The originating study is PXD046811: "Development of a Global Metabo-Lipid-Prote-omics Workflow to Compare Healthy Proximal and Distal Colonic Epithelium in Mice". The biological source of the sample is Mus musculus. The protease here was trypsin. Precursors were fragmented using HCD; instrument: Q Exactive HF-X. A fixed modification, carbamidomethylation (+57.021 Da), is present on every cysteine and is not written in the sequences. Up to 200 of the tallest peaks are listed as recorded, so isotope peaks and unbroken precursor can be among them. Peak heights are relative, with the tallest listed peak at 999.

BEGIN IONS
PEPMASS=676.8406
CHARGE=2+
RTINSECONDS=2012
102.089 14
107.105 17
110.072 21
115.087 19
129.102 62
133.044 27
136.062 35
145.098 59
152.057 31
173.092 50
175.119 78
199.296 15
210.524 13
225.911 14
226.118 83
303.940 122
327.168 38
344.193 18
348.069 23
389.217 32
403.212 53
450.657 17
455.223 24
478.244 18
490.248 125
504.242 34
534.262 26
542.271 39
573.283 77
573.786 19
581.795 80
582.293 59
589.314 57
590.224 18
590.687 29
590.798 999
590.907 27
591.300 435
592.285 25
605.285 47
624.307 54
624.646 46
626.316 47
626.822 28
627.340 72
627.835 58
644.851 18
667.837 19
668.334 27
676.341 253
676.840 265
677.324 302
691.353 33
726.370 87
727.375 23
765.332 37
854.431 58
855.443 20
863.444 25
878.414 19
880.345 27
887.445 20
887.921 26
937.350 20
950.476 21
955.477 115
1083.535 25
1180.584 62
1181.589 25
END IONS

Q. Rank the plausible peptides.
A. {"TAPQTQHVSPMR": 0.99}

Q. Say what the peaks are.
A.
- 110.072: immonium H
- 145.098: a2
- 173.092: b2
- 175.119: y1
- 226.118: int. PQ
- 327.168: int. PQT
- 403.212: y3
- 455.223: int. PQTQ
- 478.244: y8(2+)
- 490.248: y4
- 542.271: y9(2+)
- 581.795: y10-H2O(2+)
- 582.293: y10-H2O(2+) 13C
- 589.314: y5
- 590.798: y10(2+)
- 591.300: y10(2+) 13C
- 592.285: int. PQTQH
- 626.316: y11(2+)
- 626.822: y11(2+) 13C
- 667.837: parent-H2O(2+)
- 668.334: parent-NH3(2+)
- 676.840: parent(2+)
- 691.353: int. PQTQHV
- 726.370: y6
- 727.375: y6 13C
- 854.431: y7
- 863.444: b8
- 950.476: b9
- 955.477: y8
- 1083.535: y9
- 1180.584: y10
- 1181.589: y10 13C

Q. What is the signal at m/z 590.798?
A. Peak m/z 590.798 -> y10(2+): the last 10 residues (PQTQHVSPMR), charge 2+.

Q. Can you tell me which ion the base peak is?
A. m/z 590.798 represents y10(2+), namely the last 10 residues (PQTQHVSPMR), charge 2+.

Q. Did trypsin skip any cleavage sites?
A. Missed sites: 0.